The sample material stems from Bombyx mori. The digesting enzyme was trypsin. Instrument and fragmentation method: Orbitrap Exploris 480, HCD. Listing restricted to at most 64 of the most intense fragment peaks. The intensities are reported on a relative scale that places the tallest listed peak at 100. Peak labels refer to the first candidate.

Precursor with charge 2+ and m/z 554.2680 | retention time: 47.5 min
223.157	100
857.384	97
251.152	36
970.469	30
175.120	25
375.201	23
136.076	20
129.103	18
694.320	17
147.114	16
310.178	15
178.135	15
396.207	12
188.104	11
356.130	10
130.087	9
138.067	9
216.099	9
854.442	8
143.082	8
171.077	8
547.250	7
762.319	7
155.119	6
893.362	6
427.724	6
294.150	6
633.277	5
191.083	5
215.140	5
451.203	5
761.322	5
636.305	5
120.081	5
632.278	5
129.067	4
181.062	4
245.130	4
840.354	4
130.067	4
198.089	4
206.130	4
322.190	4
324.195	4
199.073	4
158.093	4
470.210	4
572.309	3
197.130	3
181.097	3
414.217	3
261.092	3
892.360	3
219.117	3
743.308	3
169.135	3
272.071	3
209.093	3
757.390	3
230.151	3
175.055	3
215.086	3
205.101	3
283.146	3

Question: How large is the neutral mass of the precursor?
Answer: 1106.521 Da [(m/z − 1.00728) × 2].

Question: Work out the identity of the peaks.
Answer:
175.120  y1 +R
375.201  y3 +AE
547.250  y5 +GD
694.320  y6 +F
857.384  y7 +Y
970.469  y8 +I
251.152  b2 +HI
414.217  b3 +Y
158.093  y1-NH3
840.354  y7-NH3
396.207  b3-H2O
223.157  a2
120.081  Imm-F
136.076  Imm-Y

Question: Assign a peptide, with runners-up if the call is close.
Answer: {"HIYFGDAER": "99%"}

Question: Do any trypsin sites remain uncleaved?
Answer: No missed cleavages.

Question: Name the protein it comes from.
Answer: EGF-like domain-containing protein (692651, A0A8R2R6E2), residues 392 to 400 (other genes whose proteins hold it: 1).

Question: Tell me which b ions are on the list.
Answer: b2 and b3.

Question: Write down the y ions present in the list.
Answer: y1, y3, y5, y6, y7 and y8.